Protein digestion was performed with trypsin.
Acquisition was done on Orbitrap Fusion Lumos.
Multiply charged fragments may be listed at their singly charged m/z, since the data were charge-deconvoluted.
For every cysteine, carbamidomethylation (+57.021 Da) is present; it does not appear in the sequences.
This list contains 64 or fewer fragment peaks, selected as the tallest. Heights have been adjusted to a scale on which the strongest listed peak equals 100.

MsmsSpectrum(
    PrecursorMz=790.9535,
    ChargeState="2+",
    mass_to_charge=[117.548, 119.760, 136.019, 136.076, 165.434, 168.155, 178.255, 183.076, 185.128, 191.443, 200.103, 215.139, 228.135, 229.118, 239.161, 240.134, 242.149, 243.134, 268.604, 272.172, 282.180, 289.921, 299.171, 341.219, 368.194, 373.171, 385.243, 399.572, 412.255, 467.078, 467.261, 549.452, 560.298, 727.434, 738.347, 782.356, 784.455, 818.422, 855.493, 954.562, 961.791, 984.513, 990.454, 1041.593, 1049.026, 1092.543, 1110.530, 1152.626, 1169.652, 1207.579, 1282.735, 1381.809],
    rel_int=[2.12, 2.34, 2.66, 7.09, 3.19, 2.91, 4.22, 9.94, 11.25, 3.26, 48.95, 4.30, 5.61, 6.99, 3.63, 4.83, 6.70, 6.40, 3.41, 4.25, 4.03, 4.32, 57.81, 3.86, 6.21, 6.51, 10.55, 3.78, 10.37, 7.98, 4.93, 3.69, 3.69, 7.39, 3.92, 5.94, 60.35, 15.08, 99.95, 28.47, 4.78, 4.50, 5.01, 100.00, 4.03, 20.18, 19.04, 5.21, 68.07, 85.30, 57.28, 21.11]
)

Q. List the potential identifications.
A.
1. AQVLQSVAGQTLTVR[+10.0083]	very high, 99%

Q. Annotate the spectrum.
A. b2-NH3 (183.08), y1 (185.13), b2 (200.10), int. TL (215.14), int. QV (228.14), int. LQ (242.15), b3 (299.17), int. QVL (341.22), y3 (385.24), b4 (412.26), y6 (727.43), y7 (784.46), y8 (855.49), y9 (954.56), y10 (1041.59), y11-NH3 (1152.63), y11 (1169.65), y12 (1282.74), y13 (1381.81)

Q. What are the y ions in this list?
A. y1, y3, y6, y7, y8, y9, y10, y11, y12 and y13.